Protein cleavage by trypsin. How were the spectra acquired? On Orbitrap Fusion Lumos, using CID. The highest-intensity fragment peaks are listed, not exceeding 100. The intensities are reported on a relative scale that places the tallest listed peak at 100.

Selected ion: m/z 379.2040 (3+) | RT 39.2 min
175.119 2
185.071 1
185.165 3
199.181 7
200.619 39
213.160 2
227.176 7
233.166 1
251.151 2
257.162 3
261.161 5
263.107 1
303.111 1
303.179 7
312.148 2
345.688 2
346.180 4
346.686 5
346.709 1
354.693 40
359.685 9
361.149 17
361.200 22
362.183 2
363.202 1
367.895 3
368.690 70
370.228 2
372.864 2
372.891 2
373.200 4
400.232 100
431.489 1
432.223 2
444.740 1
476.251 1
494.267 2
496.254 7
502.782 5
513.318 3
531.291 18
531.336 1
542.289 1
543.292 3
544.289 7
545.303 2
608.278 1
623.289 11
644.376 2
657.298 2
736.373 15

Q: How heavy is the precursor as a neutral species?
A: Using (m/z − 1.00728) × 3, the mass is 1134.590 Da.

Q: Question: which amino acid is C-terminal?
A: R = arginine.

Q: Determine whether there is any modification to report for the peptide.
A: No reportable modification.

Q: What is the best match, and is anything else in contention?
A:
- MKFSEIPQR	very high

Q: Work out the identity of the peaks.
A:
400.232,y3
368.690,b6++
200.619,y3++
736.373,b6
623.289,b5
359.685,b6-H2O++
303.179,y2
502.782,y8++
373.200,p-H2O+++
257.162,y4++
513.318,y4
312.148,b5++
494.267,y8-NH3++
175.119,y1
363.202,int KFS